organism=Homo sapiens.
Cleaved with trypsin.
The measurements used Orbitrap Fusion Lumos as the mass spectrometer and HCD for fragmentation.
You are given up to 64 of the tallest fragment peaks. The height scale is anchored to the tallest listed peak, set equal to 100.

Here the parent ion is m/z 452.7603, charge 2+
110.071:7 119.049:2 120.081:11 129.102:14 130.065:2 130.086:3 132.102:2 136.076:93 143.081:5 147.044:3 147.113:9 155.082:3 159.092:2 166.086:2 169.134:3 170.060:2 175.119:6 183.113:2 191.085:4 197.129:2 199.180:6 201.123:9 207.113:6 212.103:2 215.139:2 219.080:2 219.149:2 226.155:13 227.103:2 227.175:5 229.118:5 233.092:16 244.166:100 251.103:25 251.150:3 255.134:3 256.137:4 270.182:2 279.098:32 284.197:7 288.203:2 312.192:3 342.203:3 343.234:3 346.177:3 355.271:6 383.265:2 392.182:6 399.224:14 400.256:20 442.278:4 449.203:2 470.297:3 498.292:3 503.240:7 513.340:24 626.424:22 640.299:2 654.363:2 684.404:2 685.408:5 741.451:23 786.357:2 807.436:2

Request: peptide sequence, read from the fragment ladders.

Neutral mass 903.506 Da (precursor m/z 452.7603, 2+).

y fragments, read from the C-terminus, starting with one water and one proton (19.018):
y1 147.113: +128.095 = K
y2 244.166: +97.053 = P
y3 343.234: +99.068 = V
y4 400.256: +57.022 = G
y5 513.340: +113.084 = L/I
y6 626.424: +113.084 = L/I
y7 741.451: +115.027 = D
How far from the last y ion to MH+? 163.06 = Y

The b series goes from the N-terminus, and its starting value is a proton (1.007):
b2 279.098: +278.091 = a gap consistent with D + Y, or F + M, or M + M(+15.99)
b3 392.182: +113.084 = L/I

Calculated mass 903.507 Da; matched peptide YDILGVPK. The masses do not tell L from I, so that choice is not read from the ladders.

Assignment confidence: high
Fragment assignments:
129.10 → y1-H2O
130.09 → y1-NH3
136.08 → Imm-Y
147.11 → y1
169.13 → int. VP-CO
197.13 → int. VP
199.18 → int. IL-CO
201.12 → int. DI-CO
226.16 → y2-H2O
227.18 → int. IL
229.12 → int. DI
244.17 → y2
251.10 → a2
270.18 → int. LGV
279.10 → b2
284.20 → int. ILG
342.20 → int. DIL
343.23 → y3
383.27 → int. ILGV
392.18 → b3
399.22 → int. DILG
400.26 → y4
513.34 → y5
626.42 → y6
741.45 → y7